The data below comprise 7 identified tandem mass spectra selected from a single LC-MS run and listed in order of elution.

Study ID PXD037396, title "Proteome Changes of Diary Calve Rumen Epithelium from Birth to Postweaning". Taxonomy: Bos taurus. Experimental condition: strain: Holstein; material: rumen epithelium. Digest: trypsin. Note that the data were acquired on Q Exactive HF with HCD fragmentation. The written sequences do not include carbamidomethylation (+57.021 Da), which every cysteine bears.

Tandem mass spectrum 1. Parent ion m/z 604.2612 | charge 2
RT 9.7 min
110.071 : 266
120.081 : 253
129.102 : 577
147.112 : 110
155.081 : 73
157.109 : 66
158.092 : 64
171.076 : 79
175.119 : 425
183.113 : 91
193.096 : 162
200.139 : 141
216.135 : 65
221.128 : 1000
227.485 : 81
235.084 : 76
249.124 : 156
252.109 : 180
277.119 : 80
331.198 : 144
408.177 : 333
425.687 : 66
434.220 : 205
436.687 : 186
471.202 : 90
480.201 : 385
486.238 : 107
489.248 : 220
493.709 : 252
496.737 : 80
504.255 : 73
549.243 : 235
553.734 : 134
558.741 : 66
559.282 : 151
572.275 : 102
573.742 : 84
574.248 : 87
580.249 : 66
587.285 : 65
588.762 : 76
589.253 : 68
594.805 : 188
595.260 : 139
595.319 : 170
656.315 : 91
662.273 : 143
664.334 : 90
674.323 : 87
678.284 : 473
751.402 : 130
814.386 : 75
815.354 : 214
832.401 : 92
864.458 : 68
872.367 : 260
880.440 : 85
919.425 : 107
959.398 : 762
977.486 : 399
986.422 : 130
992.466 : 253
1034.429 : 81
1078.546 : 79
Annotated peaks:
- 221.128: a2
- 959.398: y8
- 678.284: y5
- 175.119: y1
- 480.201: y8^2+
- 408.177: y6^2+
- 110.071: H immonium
- 872.367: y7
- 120.081: F immonium
- 549.243: y4
- 815.354: y6
- 434.220: y3
- 436.687: y7^2+
- 249.124: b2
- 595.260: precursor-18^2+
- 553.734: y9^2+
- 471.202: y8-18^2+
- 157.109: y1-18
- 158.092: y1-17
Top candidate: TFSGHEDCVR - confident
Mods: only the fixed ones | Monoisotopic mass: 1206.5088 Da | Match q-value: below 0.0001 | Protein's organism: Bos taurus

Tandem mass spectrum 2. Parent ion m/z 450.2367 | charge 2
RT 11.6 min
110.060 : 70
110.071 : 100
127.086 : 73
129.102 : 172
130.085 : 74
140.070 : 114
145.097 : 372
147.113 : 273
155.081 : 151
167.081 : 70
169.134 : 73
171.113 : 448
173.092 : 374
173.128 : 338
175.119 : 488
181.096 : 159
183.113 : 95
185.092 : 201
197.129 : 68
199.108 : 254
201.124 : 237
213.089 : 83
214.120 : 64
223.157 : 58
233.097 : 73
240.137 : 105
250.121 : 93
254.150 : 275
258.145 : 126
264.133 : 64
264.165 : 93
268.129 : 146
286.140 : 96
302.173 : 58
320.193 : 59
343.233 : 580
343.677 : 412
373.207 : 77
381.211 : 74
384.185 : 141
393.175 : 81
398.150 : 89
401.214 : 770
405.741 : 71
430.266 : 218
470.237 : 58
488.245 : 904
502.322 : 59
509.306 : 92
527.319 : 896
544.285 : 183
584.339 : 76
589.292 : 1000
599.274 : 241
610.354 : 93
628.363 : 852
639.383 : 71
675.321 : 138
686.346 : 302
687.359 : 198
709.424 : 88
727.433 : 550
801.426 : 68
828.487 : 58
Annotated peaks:
- 147.113: y1
- 129.102: y1-18
- 258.145: y2-18
- 110.071: H immonium
- 398.150: b3
- 130.085: y1-17
- 233.097: a2
- 639.383: y5
- 320.193: y5^2+
- 502.322: y4
Top candidate: MEHLIEK - fairly confident
Mods: none | Monoisotopic mass: 898.4582 Da | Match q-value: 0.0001 | Protein's organism: Bos taurus

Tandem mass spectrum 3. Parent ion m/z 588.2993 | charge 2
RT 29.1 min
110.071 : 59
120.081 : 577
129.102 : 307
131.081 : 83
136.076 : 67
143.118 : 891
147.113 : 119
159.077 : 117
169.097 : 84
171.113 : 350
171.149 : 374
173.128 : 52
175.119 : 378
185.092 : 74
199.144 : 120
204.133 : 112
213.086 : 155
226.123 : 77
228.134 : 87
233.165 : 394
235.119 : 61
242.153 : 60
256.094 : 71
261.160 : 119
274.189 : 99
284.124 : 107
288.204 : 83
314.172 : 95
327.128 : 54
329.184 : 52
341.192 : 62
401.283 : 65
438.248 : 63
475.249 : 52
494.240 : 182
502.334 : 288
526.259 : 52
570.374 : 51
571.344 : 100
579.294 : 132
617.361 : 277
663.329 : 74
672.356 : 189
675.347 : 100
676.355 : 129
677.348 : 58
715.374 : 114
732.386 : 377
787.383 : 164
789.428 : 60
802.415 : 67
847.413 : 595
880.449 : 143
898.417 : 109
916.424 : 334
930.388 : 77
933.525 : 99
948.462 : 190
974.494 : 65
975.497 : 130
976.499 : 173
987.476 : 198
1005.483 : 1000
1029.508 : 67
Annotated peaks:
- 1005.483: y9
- 143.118: a2
- 847.413: y7
- 175.119: y1
- 732.386: y6
- 171.113: b2
- 502.334: y4
- 617.361: y5
- 987.476: y9-18
- 948.462: y8
- 494.240: y9-18^2+
- 579.294: precursor-18^2+
- 159.077: int GT
- 228.134: b3
- 131.081: int GT-28
- 288.204: y2
- 401.283: y3
- 329.184: b4
Top candidate: GLGTDDDTLIR - confident
Mods: none | Monoisotopic mass: 1174.5830 Da | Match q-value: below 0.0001

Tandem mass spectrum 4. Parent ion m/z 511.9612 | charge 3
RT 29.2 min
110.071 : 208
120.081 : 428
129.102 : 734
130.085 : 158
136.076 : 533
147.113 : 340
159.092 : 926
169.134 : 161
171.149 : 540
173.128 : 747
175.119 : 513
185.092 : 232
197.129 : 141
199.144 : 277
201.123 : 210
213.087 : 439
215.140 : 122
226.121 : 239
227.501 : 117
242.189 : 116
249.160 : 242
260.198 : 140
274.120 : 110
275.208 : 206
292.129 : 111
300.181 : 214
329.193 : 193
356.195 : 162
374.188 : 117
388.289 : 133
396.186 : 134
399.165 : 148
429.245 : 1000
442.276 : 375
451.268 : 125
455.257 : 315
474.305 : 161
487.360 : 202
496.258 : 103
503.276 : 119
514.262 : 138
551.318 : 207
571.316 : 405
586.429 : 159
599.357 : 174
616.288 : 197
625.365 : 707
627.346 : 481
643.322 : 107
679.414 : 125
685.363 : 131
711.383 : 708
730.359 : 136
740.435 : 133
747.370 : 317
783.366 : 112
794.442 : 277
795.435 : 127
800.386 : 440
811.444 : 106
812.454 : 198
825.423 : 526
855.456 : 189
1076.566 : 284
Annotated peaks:
- 129.102: y1-18
- 136.076: Y immonium
- 627.346: b5
- 147.113: y1
- 794.442: y6
- 201.123: a2
- 551.318: y4
- 855.456: b7
- 130.085: y1-17
- 260.198: y2
- 514.262: b4
- 740.435: b6
- 679.414: y5
Top candidate: LDRELIDKYQLK - confident
Mods: none | Monoisotopic mass: 1532.8562 Da | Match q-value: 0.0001 | Protein's organism: Bos taurus
Probable second peptide in the scan: RATLENDFVVLKK/3 at m/z 511.63, with y2 275.208, b3 329.193, y3 388.289, b4 442.276, y4 487.360, y5 586.429, b6 685.363, b7 800.386

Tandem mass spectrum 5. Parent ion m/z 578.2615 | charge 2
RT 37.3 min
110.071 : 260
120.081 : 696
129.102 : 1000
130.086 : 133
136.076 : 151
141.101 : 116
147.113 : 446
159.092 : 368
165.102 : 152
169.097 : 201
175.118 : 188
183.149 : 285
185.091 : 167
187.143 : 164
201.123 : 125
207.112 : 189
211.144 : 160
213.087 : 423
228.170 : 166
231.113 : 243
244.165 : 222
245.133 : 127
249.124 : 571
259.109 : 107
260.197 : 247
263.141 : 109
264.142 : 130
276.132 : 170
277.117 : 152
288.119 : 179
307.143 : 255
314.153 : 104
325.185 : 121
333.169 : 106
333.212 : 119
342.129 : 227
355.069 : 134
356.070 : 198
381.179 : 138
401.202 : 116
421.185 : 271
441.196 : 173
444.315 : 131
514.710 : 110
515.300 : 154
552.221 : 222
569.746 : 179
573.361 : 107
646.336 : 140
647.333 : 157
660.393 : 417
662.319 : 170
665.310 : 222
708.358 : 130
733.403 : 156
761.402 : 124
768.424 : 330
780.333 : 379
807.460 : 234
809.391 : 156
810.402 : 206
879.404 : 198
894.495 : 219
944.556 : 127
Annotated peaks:
- 129.102: y1-18
- 120.081: F immonium
- 249.124: a2
- 147.113: y1
- 780.333: y6
- 421.185: y3
- 307.143: y2
- 552.221: y4
- 665.310: y5
- 879.404: y7
- 569.746: precursor-17^2+
- 277.117: b2
- 130.086: y1-17
- 259.109: b2-18
Top candidate: EFVDLMNCK - confident
Mods: only the fixed ones | Monoisotopic mass: 1154.5100 Da | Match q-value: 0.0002 | Protein's organism: Bos taurus
Probable second peptide in the scan: VKPAPDETSFSEALLK/3 at m/z 577.98, with b2 228.170, y2 260.197, y4 444.315, y5 573.361, y6 660.393, y7 807.460, y8 894.495

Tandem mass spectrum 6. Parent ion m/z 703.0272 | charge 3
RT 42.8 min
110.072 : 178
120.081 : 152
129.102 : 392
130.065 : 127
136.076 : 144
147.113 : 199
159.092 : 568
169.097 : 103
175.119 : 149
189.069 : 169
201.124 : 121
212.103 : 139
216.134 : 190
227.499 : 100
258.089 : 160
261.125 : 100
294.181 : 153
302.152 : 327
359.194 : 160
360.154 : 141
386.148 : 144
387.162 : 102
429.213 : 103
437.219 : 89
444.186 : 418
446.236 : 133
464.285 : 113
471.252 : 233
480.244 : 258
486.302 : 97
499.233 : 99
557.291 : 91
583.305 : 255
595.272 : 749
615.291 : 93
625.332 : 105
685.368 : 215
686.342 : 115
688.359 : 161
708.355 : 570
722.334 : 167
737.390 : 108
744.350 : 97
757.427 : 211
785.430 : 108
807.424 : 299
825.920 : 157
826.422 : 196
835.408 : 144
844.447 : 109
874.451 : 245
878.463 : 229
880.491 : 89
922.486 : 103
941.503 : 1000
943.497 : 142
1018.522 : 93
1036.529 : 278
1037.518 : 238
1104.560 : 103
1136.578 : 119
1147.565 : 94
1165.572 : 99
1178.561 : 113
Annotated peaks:
- 129.102: y1-18
- 583.305: y15^3+
- 874.451: y15^2+
- 1037.518: y9
- 147.113: y1
- 826.422: y14^2+ M+1
- 110.072: H immonium
- 825.920: y14^2+
- 120.081: F immonium
- 360.154: b3
- 1136.578: y10
- 737.390: y13-17^2+
- 785.430: y7
- 625.332: y11^2+
- 922.486: y8
- 486.302: y4
Top candidate: (pyro)-QFTPCQLLVDHANNPNKK - fairly confident
Mods: cyclisation to pyroglutamate on the N-terminus | Monoisotopic mass: 2106.0317 Da | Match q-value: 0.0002

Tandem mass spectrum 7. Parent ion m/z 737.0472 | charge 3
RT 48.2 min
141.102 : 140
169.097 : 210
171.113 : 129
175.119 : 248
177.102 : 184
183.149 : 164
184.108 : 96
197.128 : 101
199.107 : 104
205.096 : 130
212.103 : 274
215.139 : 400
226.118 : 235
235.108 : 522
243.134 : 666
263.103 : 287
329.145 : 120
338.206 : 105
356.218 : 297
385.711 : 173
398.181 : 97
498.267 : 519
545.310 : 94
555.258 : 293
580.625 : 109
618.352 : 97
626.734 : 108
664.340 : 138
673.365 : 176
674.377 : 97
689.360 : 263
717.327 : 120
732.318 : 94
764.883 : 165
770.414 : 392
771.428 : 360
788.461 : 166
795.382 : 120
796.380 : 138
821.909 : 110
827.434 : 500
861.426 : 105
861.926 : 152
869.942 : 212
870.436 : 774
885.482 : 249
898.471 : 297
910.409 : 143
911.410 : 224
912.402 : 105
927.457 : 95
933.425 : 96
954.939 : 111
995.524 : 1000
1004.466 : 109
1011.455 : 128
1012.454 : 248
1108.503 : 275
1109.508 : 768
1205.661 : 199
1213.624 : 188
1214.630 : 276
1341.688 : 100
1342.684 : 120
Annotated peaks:
- 995.524: y10
- 498.267: y10^2+
- 827.434: y8
- 770.414: y7
- 898.471: y9
- 212.103: int GPG
- 175.119: y1
- 226.118: int PAG
- 1205.661: y12
- 177.102: a2
- 673.365: y6
- 385.711: y7^2+
- 205.096: b2
- 329.145: int AQE
- 1004.466: b10
- 933.425: b9
- 545.310: y4
Top candidate: GFESALAQEAPIPAGPGALQER - fairly confident
Mods: none | Monoisotopic mass: 2208.1175 Da | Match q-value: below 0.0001 | Protein's organism: Bos taurus
Probable second peptide in the scan: DFTPTDMAEFAAR/2 at m/z 736.33, with b2 263.103, y6 664.340, y7 795.382, y8 910.409, y9 1011.455, y10 1108.503